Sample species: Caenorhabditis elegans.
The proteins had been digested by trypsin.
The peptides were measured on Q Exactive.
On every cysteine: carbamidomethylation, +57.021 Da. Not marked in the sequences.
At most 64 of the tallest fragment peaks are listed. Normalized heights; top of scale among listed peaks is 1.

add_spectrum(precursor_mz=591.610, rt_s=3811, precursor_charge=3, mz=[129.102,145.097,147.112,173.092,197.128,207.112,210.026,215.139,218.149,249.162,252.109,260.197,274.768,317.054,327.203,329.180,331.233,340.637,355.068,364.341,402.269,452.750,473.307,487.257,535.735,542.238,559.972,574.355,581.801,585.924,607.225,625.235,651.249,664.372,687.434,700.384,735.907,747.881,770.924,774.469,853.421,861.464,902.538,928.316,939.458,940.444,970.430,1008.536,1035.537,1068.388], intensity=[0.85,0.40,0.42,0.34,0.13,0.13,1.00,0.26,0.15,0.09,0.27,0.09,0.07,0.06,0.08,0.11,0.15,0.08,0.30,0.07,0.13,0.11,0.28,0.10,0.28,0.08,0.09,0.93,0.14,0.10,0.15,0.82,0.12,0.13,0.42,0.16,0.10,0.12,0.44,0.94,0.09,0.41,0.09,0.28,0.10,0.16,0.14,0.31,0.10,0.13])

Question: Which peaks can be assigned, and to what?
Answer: 147.112 [y(1)]; 260.197 [y(2)]; 331.233 [y(3)]; 402.269 [y(4)]; 473.307 [y(5)]; 574.355 [y(6)]; 687.434 [y(7)]; 774.469 [y(8)]; 902.538 [y(10)]; 252.109 [b(2)]; 625.235 [b(6)]; 928.316 [b(9)]; 129.102 [y(1)-18]; 607.225 [b(6)-18]; 1068.388 [b(11)-18]; 145.097 [int TA-28]; 173.092 [int TA]; 197.128 [int IT-18]; 215.139 [int IT]; 327.203 [int AAAL]; 329.180 [int GASI]

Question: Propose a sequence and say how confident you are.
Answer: NHDGSNMDGASITAAALK, confident

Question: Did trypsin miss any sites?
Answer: None present.